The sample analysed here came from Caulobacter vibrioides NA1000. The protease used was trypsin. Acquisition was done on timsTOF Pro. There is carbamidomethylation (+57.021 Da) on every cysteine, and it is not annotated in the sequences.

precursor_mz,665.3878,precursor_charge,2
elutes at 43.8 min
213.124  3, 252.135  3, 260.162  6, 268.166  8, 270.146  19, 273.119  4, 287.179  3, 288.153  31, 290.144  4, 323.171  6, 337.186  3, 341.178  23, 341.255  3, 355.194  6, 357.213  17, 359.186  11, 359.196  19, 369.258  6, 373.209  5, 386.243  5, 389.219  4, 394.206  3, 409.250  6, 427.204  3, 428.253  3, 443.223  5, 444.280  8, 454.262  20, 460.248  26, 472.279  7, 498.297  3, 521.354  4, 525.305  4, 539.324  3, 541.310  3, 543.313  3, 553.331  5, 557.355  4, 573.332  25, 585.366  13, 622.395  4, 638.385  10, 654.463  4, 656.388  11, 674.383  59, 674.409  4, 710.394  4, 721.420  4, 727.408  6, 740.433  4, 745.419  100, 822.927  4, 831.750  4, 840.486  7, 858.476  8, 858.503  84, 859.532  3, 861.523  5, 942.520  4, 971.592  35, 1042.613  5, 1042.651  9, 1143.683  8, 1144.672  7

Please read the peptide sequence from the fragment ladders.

The precursor, m/z 665.3878 with charge state 2+, has neutral mass 1328.761 Da.

y series | from C-terminus | start H2O + H+ (19.018):
y2 290.144: +271.126 = a gap, perhaps D + R
y3 389.219: +99.075 = V
y4 460.248: +71.029 = A
y5 573.332: +113.084 = L/I
y6 674.383: +101.051 = T
y7 745.419: +71.036 = A
y8 858.503: +113.084 = L/I
y9 971.592: +113.089 = L/I
y10 1042.613: +71.021 = A
Spacing between the final y ion and MH+: 287.16 = a gap, perhaps M + R

Reading from the N-terminal end, the b series starts at a proton (1.007):
b 288.153: +287.146 = a gap, perhaps M + R, or T + W
b 359.196: +71.043 = A
b 472.279: +113.083 = L/I
b 585.366: +113.087 = L/I
b 656.388: +71.022 = A

Putting the steps together: <gap 287.146>ALLATLAV<gap 271.126>. This is not a full sequence. Leu and Ile weigh the same, so both are written L.

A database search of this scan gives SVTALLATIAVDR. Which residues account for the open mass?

Gap 287.146 -> SVT (287.148)
Gap 271.126 -> DR (271.128)
Whole peptide: calculated 1328.766 Da, measured 1328.761.

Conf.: confident, 99%
Fragment annotation:
745.419: y7
858.503: y8
674.383: y6
971.592: y9
288.153: b3
460.248: y4
573.332: y5
341.178: b4-H2O
454.262: b5-H2O
359.196: b4
270.146: b3-H2O
357.213: int ATIA
585.366: b6
656.388: b7
638.385: b7-H2O
1143.683: y11
444.280: a5
472.279: b5
840.486: y8-H2O
727.408: y7-H2O
260.162: a3
373.209: y7(2+)
443.223: y4-NH3
1042.613: y10
273.119: y2-NH3
389.219: y3
290.144: y2